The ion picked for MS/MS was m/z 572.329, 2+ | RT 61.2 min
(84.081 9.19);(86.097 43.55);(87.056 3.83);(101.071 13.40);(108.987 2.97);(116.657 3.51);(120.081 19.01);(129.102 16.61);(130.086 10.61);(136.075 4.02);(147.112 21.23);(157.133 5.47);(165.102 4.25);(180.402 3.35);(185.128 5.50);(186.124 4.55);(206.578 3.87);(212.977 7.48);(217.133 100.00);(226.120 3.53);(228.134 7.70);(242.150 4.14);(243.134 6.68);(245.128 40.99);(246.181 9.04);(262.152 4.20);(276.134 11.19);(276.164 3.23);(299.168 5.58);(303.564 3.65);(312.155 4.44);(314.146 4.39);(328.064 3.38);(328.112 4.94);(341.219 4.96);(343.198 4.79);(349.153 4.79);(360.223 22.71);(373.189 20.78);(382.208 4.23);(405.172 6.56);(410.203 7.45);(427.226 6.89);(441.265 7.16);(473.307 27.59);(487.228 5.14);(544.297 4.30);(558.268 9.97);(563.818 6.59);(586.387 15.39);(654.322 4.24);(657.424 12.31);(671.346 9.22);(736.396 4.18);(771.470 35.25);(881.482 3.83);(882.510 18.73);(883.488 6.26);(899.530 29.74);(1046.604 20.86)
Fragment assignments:
| m/z | ion |
|---|---|
| 84.08 | imm K-NH3 |
| 86.10 | imm L/I |
| 87.06 | imm N |
| 101.07 | imm Q |
| 120.08 | imm F |
| 129.10 | y1-H2O |
| 130.09 | y1-NH3 |
| 147.11 | y1 |
| 157.13 | internal AI-CO |
| 185.13 | internal AI |
| 217.13 | a2 |
| 228.13 | internal LN |
| 245.13 | b2 |
| 246.18 | y2 |
| 276.13 | internal FQ |
| 299.17 | internal NAI |
| 314.15 | internal QNA |
| 341.22 | internal ILN |
| 343.20 | y3-NH3 |
| 360.22 | y3 |
| 373.19 | b3 |
| 427.23 | internal QNAI |
| 473.31 | y4 |
| 487.23 | b4 |
| 558.27 | b5 |
| 563.82 | parent-NH3++ |
| 586.39 | y5 |
| 654.32 | b6-NH3 |
| 657.42 | y6 |
| 671.35 | b6 |
| 771.47 | y7 |
| 882.51 | y8-NH3 |
| 899.53 | y8 |
| 1046.60 | y9 |
Putative peptide: PFQNAILNVK (0.99)
Formula: C53H86N14O14
Theoretical neutral mass: 1142.6448 Da
Share of listed intensity explained: 83%
Backbone bonds with an ion: 9 of 9
From protein: ADP-ribosylation factor-like protein 15 (ARL15, Q5EA19)
Precursor neutral mass: 1142.643 Da
Termini: one end was not made by the enzyme

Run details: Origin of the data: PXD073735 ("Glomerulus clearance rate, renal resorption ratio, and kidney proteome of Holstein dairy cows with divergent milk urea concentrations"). Sample source (organism): Bos taurus. Conditions of this sample: strain: German Holstein; material: kidney cortex and medulla; medium: total mixed ration, 15% crude protein. Digestion of the proteins employed trypsin. Data were collected on Q Exactive HF.